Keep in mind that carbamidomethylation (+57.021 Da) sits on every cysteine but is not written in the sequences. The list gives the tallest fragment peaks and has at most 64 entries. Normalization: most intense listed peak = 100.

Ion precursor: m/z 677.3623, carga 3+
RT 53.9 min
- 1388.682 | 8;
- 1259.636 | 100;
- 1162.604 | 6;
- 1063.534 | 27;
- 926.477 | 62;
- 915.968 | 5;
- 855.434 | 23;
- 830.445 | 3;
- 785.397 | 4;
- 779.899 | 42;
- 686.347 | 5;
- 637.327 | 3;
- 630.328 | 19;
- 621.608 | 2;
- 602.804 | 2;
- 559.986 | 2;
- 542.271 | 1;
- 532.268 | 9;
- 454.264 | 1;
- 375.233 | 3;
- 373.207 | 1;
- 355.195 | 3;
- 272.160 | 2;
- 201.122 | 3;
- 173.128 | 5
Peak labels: 375.23 -> y3+ +TVR, 637.33 -> y5+ +FD, 855.43 -> y7+ +AF, 926.48 -> y8+ +A, 1063.53 -> y9+ +H, 532.27 -> y9++, 1162.60 -> y10+ +V, 1259.64 -> y11+ +P, 630.33 -> y11++, 1388.68 -> y12+ +E, 779.90 -> y14++ +GI, 201.12 -> b2+ +SL, 272.16 -> b3+ +A, 373.21 -> b4+ +T, 686.35 -> y12-NH3++, 355.20 -> b4-H2O+, 454.26 -> b5-H2O+, 173.13 -> a2+
Putative IDs:
  SLATVGIEPVHAAFFDTVR | 0.99
Modified residues: none
Theoretical neutral mass: 2029.0633 Da
From protein: Glycine dehydrogenase (decarboxylating) (gcvP, A0AAI9EL29)
Order taken from the database: S1-L2, G6-I7, A13-F14, F15-D16, T17-R19

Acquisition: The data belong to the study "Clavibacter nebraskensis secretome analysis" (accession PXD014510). Derived from Clavibacter nebraskensis NCPPB 2581. The sample: material: bacterial secretome; strain: DOAB232 (weakly aggressive); medium: tomato xylem sap (non-host). Cleavage enzyme: trypsin. These spectra were measured on Q Exactive.